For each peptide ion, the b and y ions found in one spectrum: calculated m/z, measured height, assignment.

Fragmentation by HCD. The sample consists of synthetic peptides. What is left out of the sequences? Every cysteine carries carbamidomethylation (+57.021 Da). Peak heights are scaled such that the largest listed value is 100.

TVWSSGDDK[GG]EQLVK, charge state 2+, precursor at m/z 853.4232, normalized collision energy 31
147.113(32%) <y1>
201.123(47%) <b2>
246.181(21%) <y2>
359.265(12%) <y3>
387.203(19%) <b3>
474.235(12%) <b4>
487.324(19%) <y4>
573.293(5%) <y9^2+>
616.366(15%) <y5>
616.810(27%) <y10^2+>
660.326(28%) <y11^2+>
753.365(92%) <y12^2+>
858.504(21%) <y6>
973.531(26%) <y7>
1088.558(12%) <y8>
1145.580(51%) <y9>
1232.612(81%) <y10>
1319.644(100%) <y11>
1505.723(41%) <y12>

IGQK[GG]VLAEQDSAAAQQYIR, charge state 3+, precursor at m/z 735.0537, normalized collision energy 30
171.113(4%) <b2>
175.119(26%) <y1>
288.203(12%) <y2>
299.171(9%) <b3>
354.195(4%) <y5^2+>
377.235(1%) <b6^2+>
389.714(3%) <y6^2+>
412.753(1%) <b7^2+>
425.233(3%) <y7^2+>
451.266(22%) <y3>
460.751(1%) <y8^2+>
477.274(3%) <b8^2+>
504.267(1%) <y9^2+>
541.309(15%) <b4>
579.325(34%) <y4>
598.817(6%) <b10^2+>
625.810(1%) <y11^2+>
640.378(37%) <b5>
642.333(4%) <b11^2+>
677.852(1%) <b12^2+>
707.383(55%) <y5>
753.462(32%) <b6>
778.421(94%) <y6>
824.499(25%) <b7>
849.458(100%) <y7>
920.495(44%) <y8>
952.995(1%) <y16^2+>
953.541(13%) <b8>
1007.527(39%) <y9>
1045.535(1%) <y18^2+>
1081.600(3%) <b9>
1122.554(33%) <y10>
1196.627(2%) <b10>
1250.612(8%) <y11>
1283.659(1%) <b11>
1354.696(1%) <b12>
1379.655(4%) <y12>
1450.692(2%) <y13>
1563.776(2%) <y14>

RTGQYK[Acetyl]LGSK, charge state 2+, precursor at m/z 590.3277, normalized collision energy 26
147.113(53%) <y1>
234.145(47%) <y2>
291.166(98%) <y3>
388.706(32%) <b6^2+>
404.250(55%) <y4>
443.236(10%) <b4>
445.248(15%) <b7^2+>
473.759(17%) <b8^2+>
517.275(16%) <b9^2+>
574.356(14%) <y5>
606.299(27%) <b5>
737.419(9%) <y6>
776.405(81%) <b6>
889.489(100%) <b7>
922.499(8%) <y8>
946.510(68%) <b8>
1023.547(15%) <y9>
1033.542(84%) <b9>

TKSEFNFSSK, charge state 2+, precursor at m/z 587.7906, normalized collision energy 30
147.113(8%) <y1>
230.150(27%) <b2>
234.145(5%) <y2>
317.182(5%) <b3>
321.177(10%) <y3>
446.225(1%) <b4>
468.245(5%) <y4>
537.267(17%) <y9^2+>
582.288(8%) <y5>
707.336(4%) <b6>
729.357(16%) <y6>
854.404(3%) <b7>
858.399(11%) <y7>
945.431(100%) <y8>
1028.468(1%) <b9>

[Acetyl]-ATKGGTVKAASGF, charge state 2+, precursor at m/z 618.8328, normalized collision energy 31
166.086(85%) <y1>
215.103(22%) <b2>
223.108(71%) <y2>
310.140(45%) <y3>
343.198(10%) <b3>
381.177(12%) <y4>
393.229(3%) <b8^2+>
400.219(22%) <b4>
428.748(24%) <b9^2+>
447.738(2%) <y10^2+>
452.214(10%) <y5>
457.241(9%) <b5>
464.267(22%) <b10^2+>
507.783(10%) <b11^2+>
511.785(64%) <y11^2+>
536.293(9%) <b12^2+>
558.288(7%) <b6>
562.309(38%) <y12^2+>
580.309(42%) <y6>
657.357(16%) <b7>
679.377(13%) <y7>
780.425(6%) <y8>
785.452(12%) <b8>
837.446(21%) <y9>
856.489(11%) <b9>
894.468(100%) <y10>
927.526(18%) <b10>
1014.558(4%) <b11>
1022.563(13%) <y11>
1071.579(3%) <b12>
1123.611(1%) <y12>

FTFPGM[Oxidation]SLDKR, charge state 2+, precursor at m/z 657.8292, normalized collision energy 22
249.123(17%) <b2>
303.214(50%) <y2>
460.237(100%) <y8^2+>
533.771(100%) <y9^2+>
584.295(17%) <y10^2+>
919.467(58%) <y8>
1012.444(17%) <b9>

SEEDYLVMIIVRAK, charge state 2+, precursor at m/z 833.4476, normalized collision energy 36
147.113(8%) <y1>
217.082(50%) <b2>
346.124(16%) <b3>
374.251(13%) <y3>
461.151(26%) <b4>
473.319(14%) <y4>
586.404(39%) <y5>
624.215(10%) <b5>
699.488(37%) <y6>
737.299(9%) <b6>
830.528(93%) <y7>
929.596(100%) <y8>
1042.681(51%) <y9>
1205.744(27%) <y10>
1320.771(17%) <y11>
1449.813(4%) <y12>